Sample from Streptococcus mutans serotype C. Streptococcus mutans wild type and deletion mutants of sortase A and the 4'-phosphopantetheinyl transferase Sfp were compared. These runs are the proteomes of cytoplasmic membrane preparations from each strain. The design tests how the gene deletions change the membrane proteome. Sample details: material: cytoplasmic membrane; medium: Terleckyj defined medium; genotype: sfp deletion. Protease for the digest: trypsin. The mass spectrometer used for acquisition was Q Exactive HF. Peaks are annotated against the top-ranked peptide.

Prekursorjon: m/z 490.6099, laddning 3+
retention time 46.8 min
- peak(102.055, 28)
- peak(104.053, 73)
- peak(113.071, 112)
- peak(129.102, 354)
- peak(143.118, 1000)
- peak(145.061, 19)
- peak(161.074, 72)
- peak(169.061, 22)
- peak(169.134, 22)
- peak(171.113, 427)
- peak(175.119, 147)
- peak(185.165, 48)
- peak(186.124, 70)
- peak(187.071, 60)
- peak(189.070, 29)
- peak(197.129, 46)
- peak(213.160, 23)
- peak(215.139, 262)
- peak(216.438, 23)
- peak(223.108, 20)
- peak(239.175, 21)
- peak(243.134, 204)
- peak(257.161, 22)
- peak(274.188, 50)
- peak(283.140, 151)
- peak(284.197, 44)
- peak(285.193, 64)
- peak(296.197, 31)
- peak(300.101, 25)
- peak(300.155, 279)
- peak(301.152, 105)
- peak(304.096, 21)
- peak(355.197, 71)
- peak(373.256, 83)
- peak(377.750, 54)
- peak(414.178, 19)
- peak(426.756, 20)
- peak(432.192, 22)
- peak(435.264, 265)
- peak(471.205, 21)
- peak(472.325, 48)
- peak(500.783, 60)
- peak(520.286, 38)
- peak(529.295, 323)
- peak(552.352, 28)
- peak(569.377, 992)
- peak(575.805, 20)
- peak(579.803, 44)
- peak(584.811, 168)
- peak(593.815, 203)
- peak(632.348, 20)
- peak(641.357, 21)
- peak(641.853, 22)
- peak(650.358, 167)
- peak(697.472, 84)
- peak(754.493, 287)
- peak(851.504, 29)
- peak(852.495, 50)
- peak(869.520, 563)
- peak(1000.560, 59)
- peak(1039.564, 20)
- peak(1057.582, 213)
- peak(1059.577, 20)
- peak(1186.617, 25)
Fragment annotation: 143.118 -> a2, 569.377 -> y5, 869.520 -> y8, 171.113 -> b2, 529.295 -> y10 2+, 754.493 -> y7, 300.155 -> int. LEG, 435.264 -> y8 2+, 215.139 -> int. LE-CO, 1057.582 -> y10, 243.134 -> int. LE, 593.815 -> y11 2+, 584.811 -> y11-H2O 2+, 650.358 -> y12 2+, 175.119 -> y1, 301.152 -> int. N(+0.98)GK, 697.472 -> y6, 373.256 -> y3, 104.053 -> M immonium, 161.074 -> int. GM-CO, 186.124 -> int. GK, 285.193 -> y5 2+, 500.783 -> y9 2+, 187.071 -> int. EG, 1000.560 -> y9, 377.750 -> y7 2+, 852.495 -> y8-NH3, 274.188 -> y2, 185.165 -> int. VL-CO, 472.325 -> y4, 197.129 -> int. PV, 284.197 -> b3, 296.197 -> int. PVV, 189.070 -> int. GM, 552.352 -> y5-NH3, 102.055 -> E immonium, 1186.617 -> y11, 213.160 -> int. VL, 432.192 -> int. MN(+0.98)GK, 641.853 -> y12-H2O 2+ isotope, 257.161 -> y2-NH3, 169.134 -> int. PV-CO, 169.061 -> int. EG-H2O, 304.096 -> int. GMN(+0.98), 641.357 -> y12-H2O 2+
Possible sequences:
1. AVLEGMN(+0.98)GKPVVVR: 99%
Mass error: +0.5 ppm
Matched intensity: 87%
Bonds covered: 12 of 13
Protein match: Phosphoenolpyruvate-protein phosphotransferase (ptsI, P45595)
Order not shown by the fragments: A1-V2